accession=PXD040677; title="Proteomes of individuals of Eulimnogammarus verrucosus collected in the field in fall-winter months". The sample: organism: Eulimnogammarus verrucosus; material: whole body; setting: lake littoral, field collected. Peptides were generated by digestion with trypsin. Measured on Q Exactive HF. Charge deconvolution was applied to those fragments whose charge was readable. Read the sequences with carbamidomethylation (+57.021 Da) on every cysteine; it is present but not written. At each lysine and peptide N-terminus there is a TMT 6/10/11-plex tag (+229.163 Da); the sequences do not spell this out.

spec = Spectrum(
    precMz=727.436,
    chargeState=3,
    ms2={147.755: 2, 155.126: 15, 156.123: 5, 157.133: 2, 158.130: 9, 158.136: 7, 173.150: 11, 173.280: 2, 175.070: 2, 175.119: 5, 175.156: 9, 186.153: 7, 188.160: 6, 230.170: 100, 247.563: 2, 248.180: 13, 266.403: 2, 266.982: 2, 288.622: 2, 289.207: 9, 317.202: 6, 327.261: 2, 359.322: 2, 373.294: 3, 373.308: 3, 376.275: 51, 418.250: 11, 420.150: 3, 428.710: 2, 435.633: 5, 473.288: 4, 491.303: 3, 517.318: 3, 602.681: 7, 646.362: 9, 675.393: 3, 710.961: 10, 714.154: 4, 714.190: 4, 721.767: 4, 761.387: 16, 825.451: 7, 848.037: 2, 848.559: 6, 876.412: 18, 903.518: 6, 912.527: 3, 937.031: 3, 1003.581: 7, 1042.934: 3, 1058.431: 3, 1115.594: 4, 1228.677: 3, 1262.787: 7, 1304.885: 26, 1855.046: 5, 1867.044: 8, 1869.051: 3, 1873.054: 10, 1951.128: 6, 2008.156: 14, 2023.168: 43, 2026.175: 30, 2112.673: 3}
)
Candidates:
#1 STVEDDKVKDK (99%)
Modifications: only the fixed ones
Calculated monoisotopic mass: 2179.2871 Da
Matched intensity: 45%
Cleavages seen: 9 of 10
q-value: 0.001
Peak annotations: {"376.275": "y1+", "491.303": "y2+", "848.559": "y3+", "1304.885": "y5+", "317.202": "b1+", "418.250": "b2+", "517.318": "b3+", "646.362": "b4+", "761.387": "b5+", "876.412": "b6+", "473.288": "y2-H2O+", "289.207": "a1+", "721.767": "p-NH3+++", "230.170": "cleaved tag"}